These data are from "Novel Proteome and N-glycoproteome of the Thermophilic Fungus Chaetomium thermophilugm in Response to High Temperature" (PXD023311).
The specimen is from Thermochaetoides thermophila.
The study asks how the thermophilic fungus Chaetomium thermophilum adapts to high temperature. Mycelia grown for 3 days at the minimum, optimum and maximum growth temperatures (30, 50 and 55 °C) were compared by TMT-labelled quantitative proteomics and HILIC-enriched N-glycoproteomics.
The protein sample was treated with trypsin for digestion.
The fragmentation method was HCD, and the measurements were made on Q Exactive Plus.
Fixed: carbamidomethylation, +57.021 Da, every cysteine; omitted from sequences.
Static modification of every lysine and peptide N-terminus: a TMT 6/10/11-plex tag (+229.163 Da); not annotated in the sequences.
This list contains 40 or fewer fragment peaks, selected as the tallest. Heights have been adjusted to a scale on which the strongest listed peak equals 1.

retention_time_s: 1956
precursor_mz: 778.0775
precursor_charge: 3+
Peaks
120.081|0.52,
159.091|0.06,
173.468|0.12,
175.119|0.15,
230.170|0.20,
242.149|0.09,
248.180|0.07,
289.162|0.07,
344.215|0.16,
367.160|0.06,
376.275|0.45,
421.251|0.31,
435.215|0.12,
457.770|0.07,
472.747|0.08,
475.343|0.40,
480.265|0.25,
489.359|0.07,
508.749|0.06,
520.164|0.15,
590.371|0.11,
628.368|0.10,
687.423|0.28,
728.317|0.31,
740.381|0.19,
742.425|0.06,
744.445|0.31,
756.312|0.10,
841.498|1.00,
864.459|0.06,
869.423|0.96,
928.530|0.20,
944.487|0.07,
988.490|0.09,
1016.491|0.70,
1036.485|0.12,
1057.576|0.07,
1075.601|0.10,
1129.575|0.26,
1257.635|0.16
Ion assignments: {"376.275": "y1 +K", "475.343": "y2 +V", "590.371": "y3 +D", "687.423": "y4 +P", "344.215": "y4^2", "744.445": "y5 +G", "841.498": "y6 +P", "421.251": "y6^2", "928.530": "y7 +S", "1075.601": "y8 +F", "480.265": "b2 +SY", "740.381": "b4 +PY", "869.423": "b5 +E", "1016.491": "b6 +F", "1129.575": "b7 +L", "1257.635": "b8 +Q", "988.490": "a6", "242.149": "internal LQ", "367.160": "internal PGPD", "120.081": "imm. F", "230.170": "intact tag"}
Assignment: SYPYEFLQFSPGPDVK
Confidence: firm, 99%
Modifications: only the fixed ones
Molecular formula: C106[13C]8H164N20[15N]2O30
Theoretical neutral mass: 2331.2193 Da
Precursor error: -3.7 ppm
Explained intensity: 78%
Bonds covered: 13 of 15
Protein's organism: Chaetomium thermophilum